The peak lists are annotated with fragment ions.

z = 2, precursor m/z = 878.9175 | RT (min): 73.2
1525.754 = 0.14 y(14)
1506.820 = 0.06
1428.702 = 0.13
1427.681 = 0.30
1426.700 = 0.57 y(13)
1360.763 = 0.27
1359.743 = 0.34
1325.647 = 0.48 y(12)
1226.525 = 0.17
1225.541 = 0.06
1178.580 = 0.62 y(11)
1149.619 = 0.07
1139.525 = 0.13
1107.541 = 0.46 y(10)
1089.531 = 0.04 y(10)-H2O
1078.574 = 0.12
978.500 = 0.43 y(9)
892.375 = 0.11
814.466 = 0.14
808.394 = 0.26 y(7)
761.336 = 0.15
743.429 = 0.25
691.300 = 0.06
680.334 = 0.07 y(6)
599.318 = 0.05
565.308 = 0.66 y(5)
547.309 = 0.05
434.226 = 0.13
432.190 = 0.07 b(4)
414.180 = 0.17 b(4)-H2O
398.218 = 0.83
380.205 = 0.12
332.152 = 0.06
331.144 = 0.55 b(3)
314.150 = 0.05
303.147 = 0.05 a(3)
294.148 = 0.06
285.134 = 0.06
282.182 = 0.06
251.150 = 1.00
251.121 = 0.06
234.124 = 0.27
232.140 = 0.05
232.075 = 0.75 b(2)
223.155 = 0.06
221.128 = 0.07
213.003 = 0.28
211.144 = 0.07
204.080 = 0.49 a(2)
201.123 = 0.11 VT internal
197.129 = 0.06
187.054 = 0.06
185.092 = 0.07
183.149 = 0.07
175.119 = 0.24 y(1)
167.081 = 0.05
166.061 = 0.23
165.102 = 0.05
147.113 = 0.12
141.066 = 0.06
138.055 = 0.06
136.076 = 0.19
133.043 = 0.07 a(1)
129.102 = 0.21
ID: C[+57.0215]AVTFAEVAQDGSFVR 99%
Calculated monoisotopic mass: 1755.8250 Da
Precursor error: -2.6 ppm
Intensity explained: 47%
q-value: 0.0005
Protein match: Uncharacterized protein (DPMN_148574, A0A9D4FC52)
Protein positions: 231-246
Measured neutral mass: 1755.820 Da
Residues whose order the peaks leave open: C1-A2, V8-A9, G12-V15
Probable second peptide in the scan: IHFPLATYAPVISAEK (2+), giving y(1) (147.11); b(2) (251.15); b(3) (398.22); y(4) (434.23); y(5) (547.31); y(7) (743.43); y(8) (814.47); y(10) (1078.57); y(11) (1149.62); y(13) (1359.74); y(14) (1506.82)

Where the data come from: Taxonomy: Dreissena polymorpha. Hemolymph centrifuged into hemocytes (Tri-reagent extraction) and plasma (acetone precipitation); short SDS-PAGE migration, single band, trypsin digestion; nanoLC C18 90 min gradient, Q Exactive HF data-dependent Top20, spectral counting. The peptides come from proteins digested with trypsin. Source instrument: Q Exactive HF.